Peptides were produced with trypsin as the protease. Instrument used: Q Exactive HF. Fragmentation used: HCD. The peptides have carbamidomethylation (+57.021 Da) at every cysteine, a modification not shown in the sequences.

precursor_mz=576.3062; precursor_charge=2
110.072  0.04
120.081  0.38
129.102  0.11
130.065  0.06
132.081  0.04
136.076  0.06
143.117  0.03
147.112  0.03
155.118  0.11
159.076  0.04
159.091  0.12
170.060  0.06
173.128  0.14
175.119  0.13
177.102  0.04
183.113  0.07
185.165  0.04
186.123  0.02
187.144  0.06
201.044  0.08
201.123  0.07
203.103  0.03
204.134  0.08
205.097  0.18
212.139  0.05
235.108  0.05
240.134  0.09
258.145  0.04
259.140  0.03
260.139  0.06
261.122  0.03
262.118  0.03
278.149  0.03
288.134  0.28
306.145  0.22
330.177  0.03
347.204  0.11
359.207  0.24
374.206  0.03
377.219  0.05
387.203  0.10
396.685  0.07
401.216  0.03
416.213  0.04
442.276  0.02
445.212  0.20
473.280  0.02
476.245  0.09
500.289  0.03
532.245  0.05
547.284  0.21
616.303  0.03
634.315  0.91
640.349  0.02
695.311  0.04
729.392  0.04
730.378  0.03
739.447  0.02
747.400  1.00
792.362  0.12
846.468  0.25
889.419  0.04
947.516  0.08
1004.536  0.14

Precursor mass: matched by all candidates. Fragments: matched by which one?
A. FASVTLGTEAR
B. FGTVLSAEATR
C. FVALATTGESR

B. Matched b and y ions: 7 for A, 12 for B and 2 for C.

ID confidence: very high
Peak labels:
175.119  y_1+ +R
347.204  y_3+ +AT
476.245  y_4+ +E
547.284  y_5+ +A
634.315  y_6+ +S
747.400  y_7+ +L
374.206  y_7++
846.468  y_8+ +V
947.516  y_9+ +T
1004.536  y_10+ +G
205.097  b_2+ +FG
306.145  b_3+ +T
259.140  y_2-NH3+
330.177  y_3-NH3+
616.303  y_6-H2O+
729.392  y_7-H2O+
730.378  y_7-NH3+
288.134  b_3-H2O+
387.203  b_4-H2O+
500.289  b_5-H2O+
177.102  a_2+
278.149  a_3+
159.076  int GT
173.128  int TV-CO
183.113  int TV-H2O
201.123  int TV
240.134  int GTV-H2O
258.145  int GTV
120.081  imm. F